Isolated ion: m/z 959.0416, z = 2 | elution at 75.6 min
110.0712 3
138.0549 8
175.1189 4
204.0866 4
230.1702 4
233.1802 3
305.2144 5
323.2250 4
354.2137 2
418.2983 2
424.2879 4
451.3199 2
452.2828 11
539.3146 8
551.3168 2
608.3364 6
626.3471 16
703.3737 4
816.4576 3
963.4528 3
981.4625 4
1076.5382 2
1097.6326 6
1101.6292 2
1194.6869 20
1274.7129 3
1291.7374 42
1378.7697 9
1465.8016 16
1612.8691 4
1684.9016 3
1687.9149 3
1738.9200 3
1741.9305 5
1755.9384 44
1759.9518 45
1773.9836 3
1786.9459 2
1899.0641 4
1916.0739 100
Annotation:
  175.1189 y1
  703.3737 y7
  816.4576 y8
  1097.6326 y11
  1194.6869 y12
  1291.7374 y13
  1378.7697 y14
  1465.8016 y15
  452.2828 b1
  539.3146 b2
  626.3471 b3
  1101.6292 b8
  354.2137 y3-NH3
  1274.7129 y13-NH3
  608.3364 b3-H2O
  424.2879 a1
  305.2144 tag ion
Possible sequences:
1) (+304.21)-FSSPPPLAIGTSSPVR (99%)
Formula: C81[13C]7H142N20[15N]2O25
Monoisotopic mass: 1916.0692 Da
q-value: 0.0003
Protein match: Ras-specific guanine nucleotide-releasing factor 1 (Rasgrf1, P28818)
Location: 719-734
Taxon: Rattus norvegicus
Measured neutral mass: 1916.069 Da

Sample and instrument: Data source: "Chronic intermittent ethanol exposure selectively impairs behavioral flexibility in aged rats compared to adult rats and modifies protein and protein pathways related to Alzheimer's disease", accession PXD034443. The sample comes from Rattus norvegicus. Experimental condition: material: hippocampus; time: aged (70 weeks old at start); tmt mix: ethanol gavage and water gavage rats; fraction: 15. Digestion of the proteins employed trypsin. The measurements were made on Q Exactive HF.